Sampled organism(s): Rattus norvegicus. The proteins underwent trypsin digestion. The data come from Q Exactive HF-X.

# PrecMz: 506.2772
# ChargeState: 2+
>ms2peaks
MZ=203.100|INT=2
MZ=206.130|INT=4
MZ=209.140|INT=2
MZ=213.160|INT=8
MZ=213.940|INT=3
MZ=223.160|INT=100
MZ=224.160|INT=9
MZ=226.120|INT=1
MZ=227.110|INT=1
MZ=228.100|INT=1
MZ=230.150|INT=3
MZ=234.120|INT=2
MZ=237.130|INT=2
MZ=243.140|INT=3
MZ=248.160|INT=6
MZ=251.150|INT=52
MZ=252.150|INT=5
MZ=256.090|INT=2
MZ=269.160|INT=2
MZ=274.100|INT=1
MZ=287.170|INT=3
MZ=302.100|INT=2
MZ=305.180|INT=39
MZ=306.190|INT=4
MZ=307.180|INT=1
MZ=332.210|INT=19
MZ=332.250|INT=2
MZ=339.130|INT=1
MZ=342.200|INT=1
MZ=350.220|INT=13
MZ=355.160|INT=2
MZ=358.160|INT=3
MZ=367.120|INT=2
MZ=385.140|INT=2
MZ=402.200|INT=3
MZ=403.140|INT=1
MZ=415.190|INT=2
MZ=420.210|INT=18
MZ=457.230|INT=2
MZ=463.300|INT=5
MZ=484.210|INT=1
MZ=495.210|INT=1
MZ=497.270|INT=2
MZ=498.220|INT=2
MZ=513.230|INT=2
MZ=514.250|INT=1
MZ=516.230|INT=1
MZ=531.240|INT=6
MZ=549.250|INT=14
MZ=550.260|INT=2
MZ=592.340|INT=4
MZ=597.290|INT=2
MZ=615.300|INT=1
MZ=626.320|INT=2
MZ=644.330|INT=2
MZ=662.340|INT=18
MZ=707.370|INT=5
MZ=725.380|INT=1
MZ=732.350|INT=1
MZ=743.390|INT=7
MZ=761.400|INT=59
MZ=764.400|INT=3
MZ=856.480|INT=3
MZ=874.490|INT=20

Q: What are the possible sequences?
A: HIVLEDGTK (almost certain)

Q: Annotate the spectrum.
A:
213.160 → int IV
230.150 → y2-H2O
248.160 → y2
251.150 → b2
287.170 → y3-H2O
302.100 → int EDG
305.180 → y3
332.210 → b3-H2O
342.200 → int VLE
350.220 → b3
358.160 → int LED
402.200 → y4-H2O
420.210 → y4
457.230 → int VLED
463.300 → b4
497.270 → parent-H2O²⁺
531.240 → y5-H2O
549.250 → y5
592.340 → b5
644.330 → y6-H2O
662.340 → y6
707.370 → b6
743.390 → y7-H2O
761.400 → y7
764.400 → b7
856.480 → y8-H2O
874.490 → y8

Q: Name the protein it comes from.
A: Carbamoyl-phosphate synthase [ammonia], mitochondrial (Cps1, P07756), residues 47 to 55.

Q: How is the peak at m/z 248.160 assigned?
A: The ion y2 gives the peak at m/z 248.160; it corresponds to the last 2 residues (TK), charge 1+.

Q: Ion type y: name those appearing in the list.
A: y2, y3, y4, y5, y6, y7 and y8.